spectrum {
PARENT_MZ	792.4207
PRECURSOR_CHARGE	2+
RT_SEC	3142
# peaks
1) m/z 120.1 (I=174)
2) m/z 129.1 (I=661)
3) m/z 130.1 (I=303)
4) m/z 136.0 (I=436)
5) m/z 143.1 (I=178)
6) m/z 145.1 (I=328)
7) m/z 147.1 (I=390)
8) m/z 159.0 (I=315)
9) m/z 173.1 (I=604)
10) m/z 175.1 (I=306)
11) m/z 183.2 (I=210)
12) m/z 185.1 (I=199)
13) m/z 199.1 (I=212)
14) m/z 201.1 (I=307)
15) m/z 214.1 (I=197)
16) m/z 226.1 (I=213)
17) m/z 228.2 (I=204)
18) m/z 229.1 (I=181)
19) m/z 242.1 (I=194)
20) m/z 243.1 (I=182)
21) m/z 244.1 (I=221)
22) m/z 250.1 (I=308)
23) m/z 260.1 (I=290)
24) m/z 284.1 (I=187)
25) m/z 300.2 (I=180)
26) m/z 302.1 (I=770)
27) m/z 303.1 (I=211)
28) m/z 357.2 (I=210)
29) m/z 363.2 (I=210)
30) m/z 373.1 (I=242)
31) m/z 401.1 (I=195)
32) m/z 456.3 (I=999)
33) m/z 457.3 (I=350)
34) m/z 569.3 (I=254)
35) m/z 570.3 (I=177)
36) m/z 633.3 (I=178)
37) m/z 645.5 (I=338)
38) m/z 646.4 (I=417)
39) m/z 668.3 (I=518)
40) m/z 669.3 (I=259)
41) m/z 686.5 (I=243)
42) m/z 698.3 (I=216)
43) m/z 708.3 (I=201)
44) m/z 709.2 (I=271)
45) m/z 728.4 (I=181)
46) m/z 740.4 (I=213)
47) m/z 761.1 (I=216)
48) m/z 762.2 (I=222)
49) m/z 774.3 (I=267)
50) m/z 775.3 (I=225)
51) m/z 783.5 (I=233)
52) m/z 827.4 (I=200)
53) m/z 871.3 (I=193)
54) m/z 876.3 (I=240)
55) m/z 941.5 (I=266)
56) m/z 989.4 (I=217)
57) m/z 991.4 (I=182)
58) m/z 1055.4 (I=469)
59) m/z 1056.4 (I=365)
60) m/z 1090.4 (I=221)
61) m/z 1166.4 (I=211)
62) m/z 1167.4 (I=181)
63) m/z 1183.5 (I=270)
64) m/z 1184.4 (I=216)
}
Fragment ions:
147.1: y1
260.1: y2
456.3: y4
569.3: y5
698.3: y6
827.4: y7
941.5: y8
1055.4: y9
1183.5: y10
173.1: b2
302.1: b3
401.1: b4
129.1: y1-H2O
242.1: y2-H2O
284.1: b3-H2O
740.4: b7-NH3
145.1: a2
373.1: a4
783.5: prec-H2O++
457.3: y4 13C
1056.4: y9 13C
1184.4: y10 13C
Possible peptides:
* TAEVQNNEELPVLK (0.99)
Modifications: none
Molecular formula: C68H114N18O25
Mass error: +4.2 ppm
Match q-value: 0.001
Measured neutral mass: 1582.827 Da
Stretches of unproven order: T1-A2, P11-V12

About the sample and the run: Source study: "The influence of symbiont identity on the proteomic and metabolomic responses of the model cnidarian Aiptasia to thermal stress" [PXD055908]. The sample was sourced from Exaiptasia diaphana. Sample details: material: host tissue fraction (symbionts removed). The sample was digested using trypsin. Data were collected with HCD fragmentation on Orbitrap Fusion Lumos. Low-resolution MS/MS; allow 0.5 m/z on fragment masses.